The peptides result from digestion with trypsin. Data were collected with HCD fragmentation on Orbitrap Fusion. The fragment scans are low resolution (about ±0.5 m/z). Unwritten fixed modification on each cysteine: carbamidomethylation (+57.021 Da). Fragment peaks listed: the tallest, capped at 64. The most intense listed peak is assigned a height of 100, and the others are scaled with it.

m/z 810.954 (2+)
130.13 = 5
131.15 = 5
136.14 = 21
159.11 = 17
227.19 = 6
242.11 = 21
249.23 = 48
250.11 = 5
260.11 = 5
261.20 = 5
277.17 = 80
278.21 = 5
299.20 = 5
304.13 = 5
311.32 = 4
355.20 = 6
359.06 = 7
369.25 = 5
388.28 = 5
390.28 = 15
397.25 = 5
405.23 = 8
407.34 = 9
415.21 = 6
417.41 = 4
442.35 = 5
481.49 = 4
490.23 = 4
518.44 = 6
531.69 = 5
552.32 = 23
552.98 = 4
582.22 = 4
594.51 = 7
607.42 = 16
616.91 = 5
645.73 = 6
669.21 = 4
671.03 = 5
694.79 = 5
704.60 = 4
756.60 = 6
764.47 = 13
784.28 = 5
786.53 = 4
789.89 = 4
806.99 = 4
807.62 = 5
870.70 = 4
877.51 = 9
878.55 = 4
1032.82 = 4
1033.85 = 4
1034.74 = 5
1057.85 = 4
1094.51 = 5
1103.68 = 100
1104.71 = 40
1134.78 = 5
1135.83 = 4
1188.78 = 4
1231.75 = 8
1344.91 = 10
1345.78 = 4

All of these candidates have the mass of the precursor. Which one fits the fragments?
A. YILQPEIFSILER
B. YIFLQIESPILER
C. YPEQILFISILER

Best fit: A

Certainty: firm
Annotated peaks:
  249.23 a2
  277.17 b2
  304.13 y2
  390.28 b3
  417.41 y3
  518.44 b4
  552.32 y9++
  607.42 y10-H2O++
  764.47 y6
  877.51 y7
  878.55 y7 13C
  1103.68 y9
  1104.71 y9 13C
  1231.75 y10
  1344.91 y11
  1345.78 y11 13C